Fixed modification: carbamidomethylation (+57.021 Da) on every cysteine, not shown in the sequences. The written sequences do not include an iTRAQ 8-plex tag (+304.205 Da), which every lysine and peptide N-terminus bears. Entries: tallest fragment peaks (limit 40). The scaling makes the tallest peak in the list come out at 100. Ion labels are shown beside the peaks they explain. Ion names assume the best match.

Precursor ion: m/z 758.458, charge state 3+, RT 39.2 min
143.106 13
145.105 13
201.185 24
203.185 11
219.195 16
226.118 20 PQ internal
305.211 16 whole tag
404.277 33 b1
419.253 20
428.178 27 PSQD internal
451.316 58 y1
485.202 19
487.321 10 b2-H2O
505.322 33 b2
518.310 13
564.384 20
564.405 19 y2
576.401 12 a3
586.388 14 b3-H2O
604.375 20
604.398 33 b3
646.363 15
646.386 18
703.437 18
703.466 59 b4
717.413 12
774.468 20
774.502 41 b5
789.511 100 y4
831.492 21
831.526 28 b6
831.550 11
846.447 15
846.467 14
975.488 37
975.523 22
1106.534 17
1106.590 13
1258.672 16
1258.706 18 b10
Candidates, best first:
1. VTVVAGPSQDIIPQLK 0.99
Calculated mass: 2272.3616 Da
Matched intensity: 55%
Bond coverage: 10 of 15
Organism: Felis catus
Measured neutral mass: 2272.352 Da
Order not fixed by the main ion series: P7-D10, P13-Q14

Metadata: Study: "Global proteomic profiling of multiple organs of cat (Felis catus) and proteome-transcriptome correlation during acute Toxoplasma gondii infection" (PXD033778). Species of origin: Felis catus. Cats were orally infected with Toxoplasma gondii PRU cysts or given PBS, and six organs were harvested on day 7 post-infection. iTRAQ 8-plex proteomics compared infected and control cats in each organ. Recorded for this sample: time: 7 days post-infection. Enzymatic digestion was performed using trypsin. MS instrument: TripleTOF 5600.